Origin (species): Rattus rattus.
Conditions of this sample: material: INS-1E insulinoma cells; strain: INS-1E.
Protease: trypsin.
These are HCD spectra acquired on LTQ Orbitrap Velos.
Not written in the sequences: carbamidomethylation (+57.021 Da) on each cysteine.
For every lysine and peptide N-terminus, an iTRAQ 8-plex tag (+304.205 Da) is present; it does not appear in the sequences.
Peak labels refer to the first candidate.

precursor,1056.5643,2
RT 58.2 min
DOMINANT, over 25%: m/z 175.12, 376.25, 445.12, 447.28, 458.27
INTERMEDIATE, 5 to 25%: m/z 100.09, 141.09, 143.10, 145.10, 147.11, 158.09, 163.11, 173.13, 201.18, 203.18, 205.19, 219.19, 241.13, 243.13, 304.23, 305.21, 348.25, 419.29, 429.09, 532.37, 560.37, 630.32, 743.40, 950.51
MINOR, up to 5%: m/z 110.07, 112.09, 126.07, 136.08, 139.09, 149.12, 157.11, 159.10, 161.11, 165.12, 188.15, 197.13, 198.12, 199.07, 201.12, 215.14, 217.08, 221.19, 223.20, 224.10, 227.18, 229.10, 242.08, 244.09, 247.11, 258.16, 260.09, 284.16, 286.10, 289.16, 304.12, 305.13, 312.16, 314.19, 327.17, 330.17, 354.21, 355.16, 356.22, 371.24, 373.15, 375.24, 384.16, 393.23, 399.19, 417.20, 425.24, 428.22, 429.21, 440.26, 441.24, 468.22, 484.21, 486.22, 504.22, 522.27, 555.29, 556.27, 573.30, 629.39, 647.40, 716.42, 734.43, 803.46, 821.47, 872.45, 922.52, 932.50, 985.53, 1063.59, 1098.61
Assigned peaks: R-NH3 immonium (112.09) | y1-H2O+ (157.11) | y1-NH3+ (158.09) | int(LS-CO) (173.13) | y1+ (175.12) | int(SE-H2O) (199.07) | int(LS) (201.12) | int(EL-CO) (215.14) | int(SE) (217.08) | int(LL) (227.18) | int(GDS-H2O) (242.08) | int(EL) (243.13) | y2-CH4SO+ (258.16) | int(GDS) (260.09) | int(SSE-H2O) (286.10) | int(SSE) (304.12) | y2-NH3+ (305.13) | whole tag (305.21) | int(SEL-H2O) (312.16) | int(SEL) (330.17) | a1+ (348.25) | int(ELL) (356.22) | y3-CH4SO+ (371.24) | b1+ (376.25) | int(SSEL) (417.20) | a2+ (419.29) | b2+ (447.28) | y4-CH4SO+ (458.27) | y4+ (522.27) | a3+ (532.37) | b3+ (560.37) | y10-NH3++ (573.30) | b4-H2O+ (629.39) | y6-CH4SO+ (630.32) | b4+ (647.40) | b5-H2O+ (716.42) | b5+ (734.43) | y7-CH4SO+ (743.40) | b6-H2O+ (803.46) | b6+ (821.47) | y8-CH4SO+ (872.45) | a7+ (922.52) | b7-H2O+ (932.50) | b7+ (950.51) | y9-CH4SO+ (985.53) | b8+ (1063.59) | y10-CH4SO+ (1098.61)
Candidates:
1. AALSSSELLELGDSLM[Oxidation]R 0.99
Calculated mass: 2111.1087 Da
Share of listed intensity explained: 63%
Bonds covered: 10 of 16
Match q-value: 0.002
Protein: Ankyrin repeat and IBR domain-containing protein 1 (Ankib1, D4A731)
Protein positions: 909-925
Measured neutral mass: 2111.114 Da
Order taken from the database: L9-D13, S14-M16